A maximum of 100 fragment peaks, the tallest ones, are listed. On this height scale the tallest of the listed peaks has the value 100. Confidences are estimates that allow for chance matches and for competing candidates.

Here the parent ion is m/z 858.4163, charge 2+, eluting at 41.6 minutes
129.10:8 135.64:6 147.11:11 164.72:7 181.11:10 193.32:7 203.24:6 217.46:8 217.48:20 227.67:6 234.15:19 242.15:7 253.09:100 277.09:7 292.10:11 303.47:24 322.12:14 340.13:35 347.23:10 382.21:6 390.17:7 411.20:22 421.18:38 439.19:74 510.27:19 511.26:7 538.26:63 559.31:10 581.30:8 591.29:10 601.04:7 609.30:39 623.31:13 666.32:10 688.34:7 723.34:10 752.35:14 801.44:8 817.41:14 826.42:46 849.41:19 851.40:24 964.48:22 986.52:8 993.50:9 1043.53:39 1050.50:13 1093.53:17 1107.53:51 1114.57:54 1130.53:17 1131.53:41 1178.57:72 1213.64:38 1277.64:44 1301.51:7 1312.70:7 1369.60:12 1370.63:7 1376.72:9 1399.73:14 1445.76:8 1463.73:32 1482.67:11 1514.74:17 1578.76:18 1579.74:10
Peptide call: HDSVVAGGGAIEM[+15.9949]ELSK, 0.99
Precursor mass error: -0.9 ppm | Matched intensity: 80% | Bond coverage: 14 of 16 | Protein: T-complex protein 1 subunit eta (CCT7, Q9VHL2) | Position in protein: 401-417 | Measured neutral mass: 1714.818 Da
Fragment matches:
- 147.11: y1
- 234.15: y2
- 347.23: y3
- 623.31: y5
- 752.35: y6
- 993.50: y9
- 1050.50: y10
- 1107.53: y11
- 1178.57: y12
- 1277.64: y13
- 1376.72: y14
- 1463.73: y15
- 1578.76: y16
- 253.09: b2
- 340.13: b3
- 439.19: b4
- 538.26: b5
- 609.30: b6
- 666.32: b7
- 723.34: b8
- 851.40: b10
- 964.48: b11
- 1093.53: b12
- 1369.60: b14
- 1482.67: b15
- 129.10: y1-H2O
- 559.31: y5-CH4SO
- 801.44: y7-CH4SO
- 986.52: y10-CH4SO
- 1043.53: y11-CH4SO
- 1114.57: y12-CH4SO
- 1213.64: y13-CH4SO
- 1312.70: y14-CH4SO
- 1445.76: y15-H2O
- 322.12: b3-H2O
- 421.18: b4-H2O
- 591.29: b6-H2O
- 411.20: a4
- 510.27: a5
- 826.42: p-CH4SO 2+
- 849.41: p-H2O 2+
- 242.15: int GAI
- 277.09: int EM[+15.9949]
- 390.17: int IEM[+15.9949]

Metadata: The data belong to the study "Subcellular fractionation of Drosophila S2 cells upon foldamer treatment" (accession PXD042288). In terms of species, the sample is from Drosophila melanogaster. Experimental condition: material: cultured cells; medium: Schneider's Drosophila medium; time: 48 h. The digest was prepared with trypsin. Measured on Q Exactive HF (HCD).